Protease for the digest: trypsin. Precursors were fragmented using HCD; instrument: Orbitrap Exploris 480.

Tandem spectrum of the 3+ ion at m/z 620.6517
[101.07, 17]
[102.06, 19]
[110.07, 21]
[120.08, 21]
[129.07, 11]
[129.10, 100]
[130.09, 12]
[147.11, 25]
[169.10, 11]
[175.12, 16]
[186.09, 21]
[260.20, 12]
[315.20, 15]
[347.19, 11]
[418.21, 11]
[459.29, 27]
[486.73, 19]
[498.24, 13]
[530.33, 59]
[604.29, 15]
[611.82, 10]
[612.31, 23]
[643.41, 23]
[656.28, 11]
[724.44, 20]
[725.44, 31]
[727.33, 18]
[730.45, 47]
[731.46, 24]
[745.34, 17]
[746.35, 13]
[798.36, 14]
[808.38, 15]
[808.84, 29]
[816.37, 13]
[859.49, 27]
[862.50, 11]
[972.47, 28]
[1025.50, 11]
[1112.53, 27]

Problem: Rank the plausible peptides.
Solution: EGKTEEAAGQESIAAQLK [almost certain, 99%]

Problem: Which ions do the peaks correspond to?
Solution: 147.11 is y1, 260.20 is y2, 459.29 is y4, 530.33 is y5, 643.41 is y6, 730.45 is y7, 859.49 is y8, 745.34 is b7, 816.37 is b8, 129.10 is y1-18, 130.09 is y1-17, 727.33 is b7-18, 798.36 is b8-18, 102.06 is a1, 101.07 is Q immonium

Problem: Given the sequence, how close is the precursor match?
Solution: The calculated m/z is 620.6497, so the error is +3.2 ppm.

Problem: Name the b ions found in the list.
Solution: b7 and b8.

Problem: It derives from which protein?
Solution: Anion transporter (Amuc_0859, B2UQF7), residues 155 to 172.

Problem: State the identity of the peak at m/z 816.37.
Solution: Ion: b8. m/z: 816.37. Corresponds to the first 8 residues (EGKTEEAA), charge 1+.